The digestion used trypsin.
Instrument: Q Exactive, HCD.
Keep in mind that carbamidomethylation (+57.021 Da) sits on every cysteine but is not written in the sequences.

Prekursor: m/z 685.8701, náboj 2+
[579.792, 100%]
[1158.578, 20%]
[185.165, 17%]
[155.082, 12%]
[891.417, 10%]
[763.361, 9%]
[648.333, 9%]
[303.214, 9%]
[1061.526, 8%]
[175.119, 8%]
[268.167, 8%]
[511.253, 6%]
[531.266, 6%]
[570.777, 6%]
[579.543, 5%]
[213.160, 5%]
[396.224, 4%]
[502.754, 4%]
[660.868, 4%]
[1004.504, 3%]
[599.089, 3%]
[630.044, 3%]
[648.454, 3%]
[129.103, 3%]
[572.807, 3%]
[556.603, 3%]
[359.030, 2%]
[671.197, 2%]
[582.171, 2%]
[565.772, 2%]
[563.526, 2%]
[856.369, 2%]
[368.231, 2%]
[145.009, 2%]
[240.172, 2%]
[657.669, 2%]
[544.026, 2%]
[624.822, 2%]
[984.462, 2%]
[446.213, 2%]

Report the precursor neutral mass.
Computed: 1369.726 Da. Method: (m/z − 1.00728) × 2.

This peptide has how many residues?
Its length is 12 residues.

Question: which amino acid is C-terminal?
Arginine [R].

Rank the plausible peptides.
1. LVPGLQDSEEKR, probability 99%

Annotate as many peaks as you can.
- int. PG, 155.082
- y_1, 175.119
- a_2, 185.165
- b_2, 213.160
- int. PGL, 268.167
- y_2, 303.214
- int. PGLQ, 396.224
- y_7++, 446.213
- y_8++, 502.754
- int. PGLQD, 511.253
- y_9++, 531.266
- y_10++, 579.792
- y_5, 648.333
- y_6, 763.361
- y_7, 891.417
- y_8, 1004.504
- y_9, 1061.526
- y_10, 1158.578

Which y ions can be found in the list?
y1, y2, y5, y6, y7, y8, y9 and y10.

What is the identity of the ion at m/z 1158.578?
That peak, m/z 1158.578, is y_10: the last 10 residues (PGLQDSEEKR), charge 1+.

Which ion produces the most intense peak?
m/z 579.792 is due to y_10++, that is, the last 10 residues (PGLQDSEEKR), charge 2+.